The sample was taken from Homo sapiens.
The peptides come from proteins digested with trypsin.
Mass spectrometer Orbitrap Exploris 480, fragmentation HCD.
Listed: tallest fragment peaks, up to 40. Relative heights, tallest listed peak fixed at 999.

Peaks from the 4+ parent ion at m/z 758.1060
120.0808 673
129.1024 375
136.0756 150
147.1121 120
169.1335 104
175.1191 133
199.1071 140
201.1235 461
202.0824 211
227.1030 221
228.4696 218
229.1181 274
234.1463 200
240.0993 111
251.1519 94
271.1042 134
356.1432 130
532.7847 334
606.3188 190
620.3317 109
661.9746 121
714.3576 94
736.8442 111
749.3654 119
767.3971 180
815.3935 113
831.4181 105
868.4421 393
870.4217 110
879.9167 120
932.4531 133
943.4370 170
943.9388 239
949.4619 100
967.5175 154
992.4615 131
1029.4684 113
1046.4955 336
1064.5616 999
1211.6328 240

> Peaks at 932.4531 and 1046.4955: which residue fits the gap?
The gap comes to 114.0424. The residue that fits is asparagine (N), residue mass 114.0429.

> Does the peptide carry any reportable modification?
No, there is none to report.

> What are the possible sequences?
* VEQQKGFDNPEENSSEFPVTFKEESK: 0.99

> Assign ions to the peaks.
ion	m/z
F immonium	120.0808
y1-H2O	129.1024
y1	147.1121
int PE-CO	199.1071
a2	201.1235
int NS	202.0824
int PE	227.1030
b2	229.1181
y2	234.1463
int PEE	356.1432
y9++	532.7847
y10++	606.3188
y5	620.3317
y17+++	661.9746
y12++	714.3576
y13-NH3++	749.3654
y6	767.3971
y7	868.4421
y15-H2O++	870.4217
b8	932.4531
y16++	943.9388
y8	967.5175
y17++	992.4615
b9-NH3	1029.4684
b9	1046.4955
y9	1064.5616
y10	1211.6328

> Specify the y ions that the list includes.
y1, y2, y5, y6, y7, y8, y9, y10, y12, y16 and y17.

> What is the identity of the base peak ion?
The ion y9 accounts for m/z 1064.5616: the last 9 residues (PVTFKEESK), charge 1+.